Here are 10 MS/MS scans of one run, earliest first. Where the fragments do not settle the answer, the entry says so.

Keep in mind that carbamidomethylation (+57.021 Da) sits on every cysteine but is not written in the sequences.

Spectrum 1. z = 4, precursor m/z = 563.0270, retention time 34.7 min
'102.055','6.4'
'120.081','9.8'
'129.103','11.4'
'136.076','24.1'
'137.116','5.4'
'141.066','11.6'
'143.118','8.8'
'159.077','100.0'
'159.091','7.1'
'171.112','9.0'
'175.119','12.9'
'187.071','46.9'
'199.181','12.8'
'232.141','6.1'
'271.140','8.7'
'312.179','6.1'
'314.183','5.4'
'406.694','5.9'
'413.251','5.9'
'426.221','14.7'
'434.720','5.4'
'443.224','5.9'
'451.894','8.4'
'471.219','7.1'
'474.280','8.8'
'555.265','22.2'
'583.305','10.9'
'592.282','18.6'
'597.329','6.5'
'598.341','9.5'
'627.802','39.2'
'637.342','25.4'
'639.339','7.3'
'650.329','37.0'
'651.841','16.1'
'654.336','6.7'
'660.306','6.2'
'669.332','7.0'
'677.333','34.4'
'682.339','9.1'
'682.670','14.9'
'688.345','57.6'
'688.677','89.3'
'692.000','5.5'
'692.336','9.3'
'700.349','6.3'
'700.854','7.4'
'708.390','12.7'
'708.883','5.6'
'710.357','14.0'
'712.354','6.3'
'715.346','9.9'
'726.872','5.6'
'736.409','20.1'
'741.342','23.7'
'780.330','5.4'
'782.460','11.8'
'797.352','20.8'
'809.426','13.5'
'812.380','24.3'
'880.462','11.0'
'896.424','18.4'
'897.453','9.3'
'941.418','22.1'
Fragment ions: 669.332 y5; 592.282 y9(2+); 627.802 y10(2+); 677.333 y11(2+); 451.894 y11(3+); 726.872 y12(2+); 650.329 y17(3+); 688.345 y18(3+); 187.071 b2; 797.352 b8; 896.424 b9; 780.330 b8-NH3; 159.077 a2; 102.055 imm(E); 159.091 imm(W); 688.677 y18(3+) 13C
Putative IDs:
1. DANGRPDAVVAKEAWEN[Deamidated]HRL, probability 90%
Precursor mass error: -8.7 ppm; Protein match: Ubiquitin carboxyl-terminal hydrolase 4 (USP4, Q13107); Species: Homo sapiens; Stretches of unproven order: D1-A2, G4-A8, K12-W15, E16-L20

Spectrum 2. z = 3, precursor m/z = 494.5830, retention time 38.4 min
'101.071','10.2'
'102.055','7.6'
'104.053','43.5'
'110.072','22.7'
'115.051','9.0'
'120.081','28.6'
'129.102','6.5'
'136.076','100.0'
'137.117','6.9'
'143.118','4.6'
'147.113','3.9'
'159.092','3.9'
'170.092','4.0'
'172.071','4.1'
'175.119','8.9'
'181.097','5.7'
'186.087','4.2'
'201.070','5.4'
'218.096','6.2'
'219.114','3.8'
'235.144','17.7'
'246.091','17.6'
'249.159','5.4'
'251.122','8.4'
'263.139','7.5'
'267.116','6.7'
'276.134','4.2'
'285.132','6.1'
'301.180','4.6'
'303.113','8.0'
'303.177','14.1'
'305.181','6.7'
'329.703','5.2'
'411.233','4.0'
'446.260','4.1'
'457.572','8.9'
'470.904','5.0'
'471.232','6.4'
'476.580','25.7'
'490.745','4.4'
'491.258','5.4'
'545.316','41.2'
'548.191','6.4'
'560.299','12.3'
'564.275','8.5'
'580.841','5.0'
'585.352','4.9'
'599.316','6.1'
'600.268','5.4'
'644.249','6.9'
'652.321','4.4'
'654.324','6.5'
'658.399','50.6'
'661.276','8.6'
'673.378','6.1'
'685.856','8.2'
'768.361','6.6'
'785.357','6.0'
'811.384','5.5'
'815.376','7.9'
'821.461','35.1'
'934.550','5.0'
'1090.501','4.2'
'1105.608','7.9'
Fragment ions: 545.316 y4; 658.399 y5; 329.703 y5(2+); 821.461 y6; 411.233 y6(2+); 934.550 y7; 1105.608 y9; 246.091 b2; 548.191 b5; 661.276 b6; 115.051 y1-H2O; 644.249 b6-NH3; 218.096 a2; 172.071 int(GN); 303.113 int(NMG); 101.071 imm(Q); 104.053 imm(M); 136.076 imm(Y)
Putative IDs:
1. MNMGNIYLKQRN, probability 99%
Precursor mass error: -0.5 ppm; Protein match: Intraflagellar transport protein 88 homolog (IFT88, Q13099); Species: Homo sapiens; Stretches of unproven order: M1-N2, G4-N5, K9-N12

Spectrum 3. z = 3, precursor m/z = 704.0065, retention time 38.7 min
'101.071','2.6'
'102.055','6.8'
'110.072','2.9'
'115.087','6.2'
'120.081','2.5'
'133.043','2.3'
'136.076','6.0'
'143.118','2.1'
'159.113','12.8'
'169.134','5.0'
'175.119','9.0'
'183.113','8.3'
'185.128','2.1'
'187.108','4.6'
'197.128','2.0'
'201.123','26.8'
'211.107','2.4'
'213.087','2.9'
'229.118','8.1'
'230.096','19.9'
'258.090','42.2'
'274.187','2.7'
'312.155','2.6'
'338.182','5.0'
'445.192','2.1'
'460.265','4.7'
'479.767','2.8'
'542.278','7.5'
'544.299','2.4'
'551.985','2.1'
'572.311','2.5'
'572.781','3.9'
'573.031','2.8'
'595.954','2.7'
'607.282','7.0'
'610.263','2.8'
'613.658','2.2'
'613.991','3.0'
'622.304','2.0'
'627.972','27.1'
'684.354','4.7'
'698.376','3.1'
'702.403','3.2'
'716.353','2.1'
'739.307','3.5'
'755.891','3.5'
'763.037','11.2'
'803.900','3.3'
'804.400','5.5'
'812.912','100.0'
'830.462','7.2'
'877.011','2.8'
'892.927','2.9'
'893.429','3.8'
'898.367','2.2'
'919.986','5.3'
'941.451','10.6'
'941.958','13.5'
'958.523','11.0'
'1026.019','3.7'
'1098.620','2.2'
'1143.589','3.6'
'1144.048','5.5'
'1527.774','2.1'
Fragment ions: 702.403 y5; 830.462 y6; 958.523 y8; 479.767 y8(2+); 1143.589 y10; 572.311 y10(2+); 1527.774 y14; 812.912 y15(2+); 892.927 y16(2+); 941.451 y17(2+); 627.972 y17(3+); 229.118 b2; 803.900 y15-H2O(2+); 804.400 y15-NH3(2+); 211.107 b2-H2O; 102.055 a1; 201.123 a2; 169.134 int(VP-CO); 197.128 int(VP); 230.096 int(PC-CO); 258.090 int(PC); 610.263 int(PCPPGT); 101.071 imm(Q); 133.043 imm(C(cam)); 893.429 y16(2+) 13C; 941.958 y17(2+) 13C
Putative IDs:
1. EVPCPPGTEGQGAQKWVRN, probability 90%
Precursor mass error: -4.0 ppm; Protein match: Helicase ARIP4 (RAD54L2, Q9Y4B4); Species: Homo sapiens; Stretches of unproven order: E1-V2, P6-E9, G10-Q11, G12-A13, K15-N19

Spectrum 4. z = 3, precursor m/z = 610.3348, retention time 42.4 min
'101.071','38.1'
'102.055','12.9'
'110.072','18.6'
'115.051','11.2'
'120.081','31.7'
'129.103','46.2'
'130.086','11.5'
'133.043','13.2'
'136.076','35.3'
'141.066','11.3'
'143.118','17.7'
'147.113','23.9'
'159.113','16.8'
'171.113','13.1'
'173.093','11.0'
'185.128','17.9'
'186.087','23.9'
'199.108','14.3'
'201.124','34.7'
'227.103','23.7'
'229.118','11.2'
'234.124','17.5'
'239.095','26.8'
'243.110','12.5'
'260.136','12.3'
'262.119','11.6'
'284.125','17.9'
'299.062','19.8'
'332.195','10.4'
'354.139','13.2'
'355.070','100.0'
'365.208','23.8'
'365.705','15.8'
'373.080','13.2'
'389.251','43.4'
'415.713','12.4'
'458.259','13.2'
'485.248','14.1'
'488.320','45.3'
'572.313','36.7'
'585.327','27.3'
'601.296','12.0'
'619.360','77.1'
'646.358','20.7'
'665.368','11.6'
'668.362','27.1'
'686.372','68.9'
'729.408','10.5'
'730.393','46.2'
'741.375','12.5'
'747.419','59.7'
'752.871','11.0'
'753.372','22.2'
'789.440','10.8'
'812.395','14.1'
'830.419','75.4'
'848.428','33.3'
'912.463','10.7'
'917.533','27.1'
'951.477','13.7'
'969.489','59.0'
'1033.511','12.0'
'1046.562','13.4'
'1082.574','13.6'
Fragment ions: 389.251 y3; 488.320 y4; 619.360 y5; 747.419 y6; 1046.562 y9; 572.313 y10(2+); 229.118 b2; 585.327 b5; 686.372 b6; 912.463 b8; 969.489 b9; 485.248 b9(2+); 1082.574 b10; 115.051 y1-H2O; 730.393 y6-NH3; 668.362 b6-H2O; 951.477 b9-H2O; 201.124 a2; 143.118 int(GL-CO); 171.113 int(GL); 199.108 int(TP); 227.103 int(PE); 284.125 int(PEG); 458.259 int(KEVT); 101.071 imm(Q); 102.055 imm(E)
Putative IDs:
1. DLKEVTPEGLQMVKKN, probability 99%
Precursor mass error: +3.4 ppm; Protein match: Bifunctional phosphoribosylaminoimidazole carboxylase/phosphoribosylaminoimidazole succinocarboxamide synthetase (PAICS, P22234); Species: Homo sapiens; Stretches of unproven order: D1-L2, K3-V5, K14-N16

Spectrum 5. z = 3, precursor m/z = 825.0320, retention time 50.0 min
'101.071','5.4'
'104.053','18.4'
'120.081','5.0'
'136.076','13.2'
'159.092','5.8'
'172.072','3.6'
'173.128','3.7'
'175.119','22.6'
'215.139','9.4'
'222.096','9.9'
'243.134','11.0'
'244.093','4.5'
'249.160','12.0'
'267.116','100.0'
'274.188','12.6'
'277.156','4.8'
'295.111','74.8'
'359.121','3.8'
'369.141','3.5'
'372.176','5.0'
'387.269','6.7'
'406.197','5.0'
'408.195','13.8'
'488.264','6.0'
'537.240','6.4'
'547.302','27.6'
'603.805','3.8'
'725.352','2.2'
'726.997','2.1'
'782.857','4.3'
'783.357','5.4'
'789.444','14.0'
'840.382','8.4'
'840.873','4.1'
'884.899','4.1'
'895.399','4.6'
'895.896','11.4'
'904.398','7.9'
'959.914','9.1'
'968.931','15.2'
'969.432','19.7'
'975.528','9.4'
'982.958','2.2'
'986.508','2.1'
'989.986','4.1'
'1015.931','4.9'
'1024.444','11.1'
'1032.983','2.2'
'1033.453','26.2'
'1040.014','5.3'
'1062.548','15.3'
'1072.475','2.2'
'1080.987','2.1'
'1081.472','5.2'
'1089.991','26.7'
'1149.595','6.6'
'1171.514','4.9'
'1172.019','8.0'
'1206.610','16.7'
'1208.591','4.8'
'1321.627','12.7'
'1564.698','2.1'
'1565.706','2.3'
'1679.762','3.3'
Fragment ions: 789.444 y6; 975.528 y7; 488.264 y7(2+); 1062.548 y8; 1149.595 y9; 1206.610 y10; 603.805 y10(2+); 1321.627 y11; 725.352 y12(2+); 1564.698 y13; 782.857 y13(2+); 1679.762 y14; 840.382 y14(2+); 904.398 y15(2+); 968.931 y16(2+); 1033.453 y17(2+); 1089.991 y18(2+); 726.997 y18(3+); 1171.514 y19(2+); 295.111 b2; 408.195 b3; 537.240 b4; 895.399 y15-H2O(2+); 895.896 y15-NH3(2+); 959.914 y16-H2O(2+); 1024.444 y17-H2O(2+); 1080.987 y18-H2O(2+); 1081.472 y18-NH3(2+); 267.116 a2; 215.139 int(IE-CO); 243.134 int(IE); 244.093 int(QD); 249.160 int(YI-CO); 277.156 int(YI); 359.121 int(QDD); 372.176 int(IEE); 406.197 int(YIE); 101.071 imm(Q); 104.053 imm(M); 136.076 imm(Y); 159.092 imm(W); 783.357 y13(2+) 13C; 969.432 y16(2+) 13C; 1172.019 y19(2+) 13C; 1565.706 y13 13C
Putative IDs:
1. MYIEEQDDQDGSSWKCIVRN, probability 99%
Precursor mass error: +2.3 ppm; Protein match: Remodeling and spacing factor 1 (RSF1, Q96T23); Species: Homo sapiens; Stretches of unproven order: K15-N20

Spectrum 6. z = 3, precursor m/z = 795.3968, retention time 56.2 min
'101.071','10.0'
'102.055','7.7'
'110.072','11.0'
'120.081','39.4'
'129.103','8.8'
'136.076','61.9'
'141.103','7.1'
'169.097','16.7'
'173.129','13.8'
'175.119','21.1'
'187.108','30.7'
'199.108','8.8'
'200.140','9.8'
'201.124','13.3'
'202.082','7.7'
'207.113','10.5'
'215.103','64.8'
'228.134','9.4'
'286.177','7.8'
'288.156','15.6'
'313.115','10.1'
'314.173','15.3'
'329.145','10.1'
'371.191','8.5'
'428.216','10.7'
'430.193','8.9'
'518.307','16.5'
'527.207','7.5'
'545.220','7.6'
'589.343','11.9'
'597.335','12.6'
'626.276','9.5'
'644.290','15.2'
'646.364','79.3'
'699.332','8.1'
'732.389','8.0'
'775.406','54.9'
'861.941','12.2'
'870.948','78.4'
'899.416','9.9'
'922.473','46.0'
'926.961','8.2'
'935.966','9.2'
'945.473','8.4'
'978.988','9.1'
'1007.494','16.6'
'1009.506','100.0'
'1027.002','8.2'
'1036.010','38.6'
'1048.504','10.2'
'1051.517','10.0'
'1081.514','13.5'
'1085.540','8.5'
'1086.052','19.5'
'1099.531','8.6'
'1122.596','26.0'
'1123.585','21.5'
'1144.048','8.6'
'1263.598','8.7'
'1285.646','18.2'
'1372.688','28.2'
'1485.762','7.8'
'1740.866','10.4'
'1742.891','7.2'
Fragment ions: 518.307 y4; 589.343 y5; 646.364 y6; 775.406 y7; 922.473 y8; 1009.506 y9; 1122.596 y10; 1285.646 y11; 1372.688 y12; 1485.762 y13; 1740.866 y16; 870.948 y16(2+); 978.988 y18(2+); 1007.494 y19(2+); 1036.010 y20(2+); 1085.540 y21(2+); 215.103 b2; 314.173 b3; 371.191 b4; 428.216 b5; 644.290 b7; 899.416 b10; 1099.531 b12; 1048.504 b21(2+); 861.941 y16-H2O(2+); 926.961 y17-NH3(2+); 1027.002 y20-H2O(2+); 626.276 b7-H2O; 1081.514 b12-H2O; 187.108 a2; 286.177 a3; 141.103 int(PA-CO); 169.097 int(PA); 173.129 int(SL-CO); 201.124 int(SL); 202.082 int(GGS); 288.156 int(SLS); 329.145 int(DVGG); 102.055 imm(E); 120.081 imm(F); 136.076 imm(Y)
Putative IDs:
1. VDVGGSEPASLSYLSFEGATKRN, probability 99%
Precursor mass error: +1.3 ppm; Protein match: Exosome complex component RRP40 (EXOSC3, Q9NQT5); Species: Homo sapiens; Stretches of unproven order: V1-D2, S6-E7, P8-S10, T20-K21, R22-N23

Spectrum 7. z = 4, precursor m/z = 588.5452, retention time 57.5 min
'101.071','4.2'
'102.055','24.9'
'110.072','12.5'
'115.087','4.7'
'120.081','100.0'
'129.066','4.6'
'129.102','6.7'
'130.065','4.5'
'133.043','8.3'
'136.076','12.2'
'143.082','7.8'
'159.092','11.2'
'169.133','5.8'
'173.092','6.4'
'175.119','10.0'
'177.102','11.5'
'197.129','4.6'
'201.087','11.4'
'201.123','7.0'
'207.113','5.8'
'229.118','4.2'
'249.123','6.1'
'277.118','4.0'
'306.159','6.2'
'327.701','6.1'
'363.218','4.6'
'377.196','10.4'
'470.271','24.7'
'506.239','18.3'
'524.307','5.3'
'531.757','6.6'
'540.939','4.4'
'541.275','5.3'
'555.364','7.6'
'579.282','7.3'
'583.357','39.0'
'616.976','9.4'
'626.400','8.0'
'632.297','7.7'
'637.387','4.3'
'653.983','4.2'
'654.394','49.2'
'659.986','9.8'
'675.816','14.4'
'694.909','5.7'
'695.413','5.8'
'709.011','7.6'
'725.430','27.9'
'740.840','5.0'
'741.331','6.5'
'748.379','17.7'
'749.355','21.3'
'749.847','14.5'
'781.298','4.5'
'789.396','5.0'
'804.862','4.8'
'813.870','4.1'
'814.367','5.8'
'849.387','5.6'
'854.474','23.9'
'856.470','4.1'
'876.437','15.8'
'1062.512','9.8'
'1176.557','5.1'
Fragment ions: 675.816 y11(2+); 749.355 y12(2+); 813.870 y13(2+); 470.271 b4; 583.357 b5; 654.394 b6; 327.701 b6(2+); 725.430 b7; 363.218 b7(2+); 854.474 b8; 740.840 y12-NH3(2+); 555.364 a5; 626.400 a6; 115.087 int(AA-CO); 143.082 int(AA); 173.092 int(EA-CO); 201.087 int(EA); 249.123 int(EF-CO); 277.118 int(EF); 101.071 imm(Q); 102.055 imm(E); 120.081 imm(F); 159.092 imm(W); 814.367 y13(2+) 13C
Putative IDs:
1. RLEALAAEFSSN[Deamidated]WQKEAMRL, probability 50%
2. RLEALAAEFSSNWQ[Deamidated]KEAMRL, probability 35%
Positional isomers that this scan does not fully resolve.
Protein match: SUN domain-containing protein 2 (SUN2, Q9UH99); Species: Homo sapiens

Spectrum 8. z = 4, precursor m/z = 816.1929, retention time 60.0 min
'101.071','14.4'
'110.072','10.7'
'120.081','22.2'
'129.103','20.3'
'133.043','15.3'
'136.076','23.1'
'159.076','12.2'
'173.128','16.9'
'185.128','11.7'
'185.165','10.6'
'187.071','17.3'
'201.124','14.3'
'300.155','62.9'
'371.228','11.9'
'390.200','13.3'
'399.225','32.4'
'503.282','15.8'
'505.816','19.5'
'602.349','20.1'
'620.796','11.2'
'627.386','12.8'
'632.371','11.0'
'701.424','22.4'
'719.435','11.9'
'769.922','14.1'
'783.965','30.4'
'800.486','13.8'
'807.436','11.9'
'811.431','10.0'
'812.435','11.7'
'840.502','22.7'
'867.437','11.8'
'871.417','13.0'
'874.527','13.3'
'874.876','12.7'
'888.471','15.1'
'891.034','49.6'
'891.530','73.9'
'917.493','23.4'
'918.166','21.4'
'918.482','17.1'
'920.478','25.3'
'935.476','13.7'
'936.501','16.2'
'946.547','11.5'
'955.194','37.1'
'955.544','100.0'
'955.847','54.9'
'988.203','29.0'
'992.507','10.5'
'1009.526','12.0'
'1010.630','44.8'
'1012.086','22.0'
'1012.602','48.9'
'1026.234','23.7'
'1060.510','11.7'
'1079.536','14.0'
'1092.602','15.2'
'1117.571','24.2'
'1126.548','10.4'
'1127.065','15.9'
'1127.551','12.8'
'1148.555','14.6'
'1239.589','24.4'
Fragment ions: 719.435 y13(2+); 783.965 y14(2+); 840.502 y15(2+); 891.034 y16(2+); 955.544 y17(2+); 1012.086 y18(2+); 888.471 y25(3+); 917.493 y26(3+); 955.194 y27(3+); 988.203 y28(3+); 187.071 b2; 300.155 b3; 399.225 b4; 807.436 b8; 935.476 b10; 992.507 b11; 1079.536 b12; 1239.589 b13; 371.228 y3-H2O; 1010.630 y9-NH3; 505.816 y9-NH3(2+); 946.547 y17-H2O(2+); 159.076 a2; 110.072 imm(H); 133.043 imm(C(cam)); 891.530 y16(2+) 13C
Putative IDs:
1. ADLVISHAGAGSCLETLEKGKPLVVVIN[Deamidated]EKL, probability 90%
Precursor mass error: -8.1 ppm; Protein match: UDP-N-acetylglucosamine transferase subunit ALG13 (ALG13, Q9NP73); Species: Homo sapiens; Stretches of unproven order: A1-D2, H7-A8, G9-A10, K19-L31

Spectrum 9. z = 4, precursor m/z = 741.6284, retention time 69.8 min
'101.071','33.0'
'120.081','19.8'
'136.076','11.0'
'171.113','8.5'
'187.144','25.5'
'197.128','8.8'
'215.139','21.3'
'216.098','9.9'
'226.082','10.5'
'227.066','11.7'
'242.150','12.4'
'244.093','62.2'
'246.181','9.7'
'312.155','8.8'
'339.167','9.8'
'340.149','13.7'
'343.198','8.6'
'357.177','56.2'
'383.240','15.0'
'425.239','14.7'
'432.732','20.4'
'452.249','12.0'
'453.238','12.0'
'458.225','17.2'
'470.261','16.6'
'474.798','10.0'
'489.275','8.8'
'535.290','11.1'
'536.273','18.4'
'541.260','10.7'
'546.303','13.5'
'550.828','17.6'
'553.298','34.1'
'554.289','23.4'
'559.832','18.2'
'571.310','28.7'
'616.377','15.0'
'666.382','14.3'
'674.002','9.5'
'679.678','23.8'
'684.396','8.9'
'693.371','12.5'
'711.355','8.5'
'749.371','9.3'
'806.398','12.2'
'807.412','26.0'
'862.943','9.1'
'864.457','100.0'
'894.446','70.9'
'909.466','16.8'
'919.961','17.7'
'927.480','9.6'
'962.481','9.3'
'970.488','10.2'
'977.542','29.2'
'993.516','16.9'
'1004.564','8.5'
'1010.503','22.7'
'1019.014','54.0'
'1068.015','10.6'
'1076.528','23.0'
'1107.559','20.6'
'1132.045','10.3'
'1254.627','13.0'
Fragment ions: 807.412 y6; 1107.559 y9; 554.289 y9(2+); 806.398 y13(2+); 862.943 y14(2+); 919.961 y15(2+); 970.488 y16(2+); 1019.014 y17(2+); 679.678 y17(3+); 1076.528 y18(2+); 244.093 b2; 357.177 b3; 470.261 b4; 571.310 b5; 684.396 b6; 927.480 b8; 343.198 y3-NH3; 1010.503 y17-NH3(2+); 1068.015 y18-NH3(2+); 1132.045 y19-NH3(2+); 226.082 b2-H2O; 227.066 b2-NH3; 339.167 b3-H2O; 340.149 b3-NH3; 452.249 b4-H2O; 453.238 b4-NH3; 553.298 b5-H2O; 666.382 b6-H2O; 909.466 b8-H2O; 101.071 a1; 216.098 a2; 187.144 int(IT-CO); 197.128 int(IT-H2O); 215.139 int(IT); 242.150 int(LQ); 458.225 int(TLQD); 541.260 int(PTNLD); 120.081 imm(F); 136.076 imm(Y)
Putative IDs:
1. QDIITLQDPTNLDKFNVSNFYHVKN, probability 98%
Precursor mass error: +0.7 ppm; Protein match: RING-type E3 ubiquitin-protein ligase PPIL2 (PPIL2, Q13356); Species: Homo sapiens; Stretches of unproven order: Q1-D2, D13-N16, V17-N19, F20-N25

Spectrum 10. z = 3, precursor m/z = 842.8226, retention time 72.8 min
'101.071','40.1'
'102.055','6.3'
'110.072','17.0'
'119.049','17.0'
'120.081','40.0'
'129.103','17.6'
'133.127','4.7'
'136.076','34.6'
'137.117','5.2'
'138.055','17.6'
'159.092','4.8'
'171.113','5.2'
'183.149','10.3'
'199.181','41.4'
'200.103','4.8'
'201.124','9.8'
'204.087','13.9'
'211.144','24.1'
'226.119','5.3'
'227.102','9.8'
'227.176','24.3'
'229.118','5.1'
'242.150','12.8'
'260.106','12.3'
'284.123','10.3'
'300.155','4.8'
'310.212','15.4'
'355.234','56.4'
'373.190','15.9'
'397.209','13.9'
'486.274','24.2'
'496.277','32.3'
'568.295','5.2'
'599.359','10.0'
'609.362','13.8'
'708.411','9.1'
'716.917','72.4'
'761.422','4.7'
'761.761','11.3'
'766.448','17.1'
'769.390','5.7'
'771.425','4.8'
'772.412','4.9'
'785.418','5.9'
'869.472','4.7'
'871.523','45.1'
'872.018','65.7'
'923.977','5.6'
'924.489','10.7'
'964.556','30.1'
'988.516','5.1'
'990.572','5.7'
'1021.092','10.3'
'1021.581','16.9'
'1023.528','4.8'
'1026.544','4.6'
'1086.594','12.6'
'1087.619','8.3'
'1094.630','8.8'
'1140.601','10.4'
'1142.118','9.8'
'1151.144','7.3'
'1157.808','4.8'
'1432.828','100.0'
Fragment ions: 716.917 y12(2+); 871.523 y15(2+); 964.556 y17(2+); 1021.092 y18(2+); 227.176 b2; 355.234 b3; 486.274 b4; 599.359 b5; 785.418 b7; 1094.630 b10; 1432.828 b13; 708.411 y12-NH3(2+); 199.181 a2; 171.113 int(LG); 183.149 int(PL-CO); 211.144 int(PL); 226.119 int(PQ); 227.102 int(EP); 242.150 int(IQ); 260.106 int(QM); 284.123 int(GEP); 300.155 int(LGE); 310.212 int(PLV); 373.190 int(IQM); 397.209 int(LGEP); 101.071 imm(Q); 102.055 imm(E); 110.072 imm(H); 872.018 y15(2+) 13C
Putative IDs:
1. LIQMLGEPLVPQLQ[Deamidated]DKVHLLKL, probability 45%
2. LIQMLGEPLVPQ[Deamidated]LQDKVHLLKL, probability 40%
Positional isomers that this scan does not fully resolve.
Protein match: SUMO-interacting motif-containing protein 1 (SIMC1, Q8NDZ2); Species: Homo sapiens

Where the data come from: Organism: Homo sapiens. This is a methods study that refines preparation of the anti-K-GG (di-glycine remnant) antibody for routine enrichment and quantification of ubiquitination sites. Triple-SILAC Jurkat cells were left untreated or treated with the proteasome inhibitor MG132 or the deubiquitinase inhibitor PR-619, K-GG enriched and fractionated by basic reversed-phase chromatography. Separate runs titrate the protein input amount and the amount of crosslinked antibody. Experimental condition: strain: Jurkat; extract: K-GG peptide immunoprecipitation; method: SILAC triple labelling (light/medium/heavy), basic reversed-phase fractionation; fraction: basic reversed-phase fraction 1. MS2 fragmentation method: HCD.